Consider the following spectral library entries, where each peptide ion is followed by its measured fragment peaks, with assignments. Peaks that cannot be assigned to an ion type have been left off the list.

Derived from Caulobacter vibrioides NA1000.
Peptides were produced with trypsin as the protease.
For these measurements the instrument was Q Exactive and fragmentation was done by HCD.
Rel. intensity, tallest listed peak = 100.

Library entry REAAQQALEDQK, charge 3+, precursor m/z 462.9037
101.071 72 imm Q
102.055 11 imm E
129.102 55 y1-H2O+
130.086 19 y1-NH3+
147.113 22 y1+
257.160 18 y2-H2O+
258.144 34 y2-NH3+
275.171 34 y2+
278.645 33 b5++
342.673 18 b6++
357.186 36 b3+
369.190 15 b7-H2O++
378.198 29 b7++
390.199 26 y3+
400.230 22 a4+
428.224 100 b4+
501.228 17 y4-H2O+
519.242 42 y4+
528.289 11 a5+
556.284 76 b5+
615.303 11 y5-NH3+
632.324 63 y5+
684.338 27 b6+
703.361 38 y6+
755.387 31 b7+
814.393 15 y7-NH3+
Conf.: 0.99

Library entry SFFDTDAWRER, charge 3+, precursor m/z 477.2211
112.087 1 imm R-NH3
120.081 64 imm F
159.091 4 imm W
175.119 13 y1+
207.112 100 a2+
217.098 2 b2-H2O+
235.107 18 b2+
263.101 6 internal-FD
304.161 2 y2+
359.192 31 y5++
467.229 34 y7++
524.742 17 y8++
598.276 62 y9++
629.314 4 y4-NH3+
700.347 2 y5-NH3+
916.427 2 y7-NH3+
Conf.: 0.99

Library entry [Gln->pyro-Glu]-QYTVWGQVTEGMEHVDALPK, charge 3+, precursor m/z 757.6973
159.091 28 imm W
226.155 15 y2-H2O+
244.165 100 y2+
285.153 8 internal-GQV
358.140 40 b3-H2O+
376.149 56 b3+
386.202 9 internal-GQVT
428.284 12 y4+
447.221 17 a4+
457.207 34 b4-H2O+
475.220 16 b4+
613.303 11 y11++
642.386 44 y6+
661.296 43 b5+
663.813 10 y12++
713.354 28 y13++
805.893 65 y15++
898.931 41 y16++
1096.543 29 y10+
1326.621 17 y12+
Conf.: 0.99

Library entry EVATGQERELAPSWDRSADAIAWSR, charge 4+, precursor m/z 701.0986
201.123 53 a2+
211.108 5 b2-H2O+
229.117 12 b2+
282.145 6 b3-H2O+
383.193 11 b4-H2O+
448.227 11 y3+
519.264 19 y4+
539.928 17 y14+++
566.794 15 y10++
615.307 6 y11-H2O++
696.341 5 y18+++
703.390 22 y6+
717.343 16 y12++
760.859 14 y13++
801.053 45 y21+++
809.389 100 y14++
834.737 37 y22+++
844.903 20 y15++
853.416 15 b8-H2O+
858.416 99 y23+++
892.431 4 y16-H2O++
976.466 12 y9+
982.460 28 b9-H2O+
1076.998 5 b20-NH3++
1095.529 11 b10-H2O+
1096.539 12 b10-H2O+ 13C
1166.585 19 b11-H2O+
Conf.: 0.99